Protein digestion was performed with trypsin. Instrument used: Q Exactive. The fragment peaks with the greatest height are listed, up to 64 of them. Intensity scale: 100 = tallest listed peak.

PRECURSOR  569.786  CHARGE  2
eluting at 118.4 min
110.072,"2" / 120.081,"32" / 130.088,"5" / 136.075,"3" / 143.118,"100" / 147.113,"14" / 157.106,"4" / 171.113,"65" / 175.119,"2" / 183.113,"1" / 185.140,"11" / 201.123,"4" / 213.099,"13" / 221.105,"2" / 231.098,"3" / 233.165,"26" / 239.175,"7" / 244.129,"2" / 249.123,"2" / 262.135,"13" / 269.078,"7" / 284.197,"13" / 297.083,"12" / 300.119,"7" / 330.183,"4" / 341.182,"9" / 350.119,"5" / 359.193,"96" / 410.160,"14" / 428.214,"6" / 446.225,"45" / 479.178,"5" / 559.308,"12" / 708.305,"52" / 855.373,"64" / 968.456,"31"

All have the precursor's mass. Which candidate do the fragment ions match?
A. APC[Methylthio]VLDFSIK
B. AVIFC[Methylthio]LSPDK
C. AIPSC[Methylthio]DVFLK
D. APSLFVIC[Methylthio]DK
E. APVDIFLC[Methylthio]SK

Best fit: B
b and y ions matched to peaks: 1 for A, 9 for B, 1 for C, 2 for D and 1 for E.

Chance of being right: 99%
Fragment ions:
m/z 120.081: F immonium
m/z 130.088: y1-NH3
m/z 143.118: a2
m/z 147.113: y1
m/z 171.113: b2
m/z 183.113: int(LS-H2O)
m/z 201.123: int(LS)
m/z 244.129: y2-H2O
m/z 284.197: b3
m/z 300.119: int(SPD)
m/z 341.182: y3-H2O
m/z 350.119: int(C[Methylthio]LS)
m/z 359.193: y3
m/z 410.160: int(IFC[Methylthio])
m/z 428.214: y4-H2O
m/z 446.225: y4
m/z 559.308: y5
m/z 708.305: y6
m/z 855.373: y7
m/z 968.456: y8